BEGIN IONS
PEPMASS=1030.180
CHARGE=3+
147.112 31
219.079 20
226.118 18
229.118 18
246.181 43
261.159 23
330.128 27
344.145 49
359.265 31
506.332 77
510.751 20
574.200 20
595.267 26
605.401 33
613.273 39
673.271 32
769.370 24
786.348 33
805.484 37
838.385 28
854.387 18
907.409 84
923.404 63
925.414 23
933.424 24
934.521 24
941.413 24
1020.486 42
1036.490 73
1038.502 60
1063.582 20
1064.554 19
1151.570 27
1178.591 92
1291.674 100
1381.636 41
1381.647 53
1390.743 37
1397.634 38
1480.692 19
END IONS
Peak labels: [(147.112, "y1"), (219.079, "int(AM[+15.9949])"), (226.118, "int(PQ)"), (229.118, "int(LD)"), (246.181, "y2"), (261.159, "int(FI)"), (330.128, "int(DDV)"), (344.145, "int(LDD)"), (359.265, "y3"), (506.332, "y4"), (510.751, "b10-H2O^2"), (595.267, "b6-H2O"), (605.401, "y5"), (613.273, "b6"), (805.484, "y7"), (838.385, "b8"), (907.409, "b9-H2O"), (925.414, "b9"), (934.521, "y8"), (1020.486, "b10-H2O"), (1038.502, "b10"), (1178.591, "y10"), (1291.674, "y11"), (1381.647, "b13"), (1390.743, "y12"), (1480.692, "b14")]
Putative peptide: VMAHSSPQSILDDVAM[+15.9949]VLDEEAEVFIVK - almost certain
Formula: C135H218N32O46S2 | Matched intensity: 70% | Backbone bonds with an ion: 16 of 27 | Taxon: Homo sapiens | Measured neutral mass: 3087.518 Da | Order not shown by the fragments: V1-S6, P7-Q8, L11-D13, A15-M16, D19-E20, A22-E23

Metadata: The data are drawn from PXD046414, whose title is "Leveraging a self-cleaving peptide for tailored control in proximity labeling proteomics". The biological material was derived from Homo sapiens. Enzyme used for proteolysis: trypsin. Instrument for these spectra: Q Exactive HF. Note that fragments of known charge are reported as if singly charged.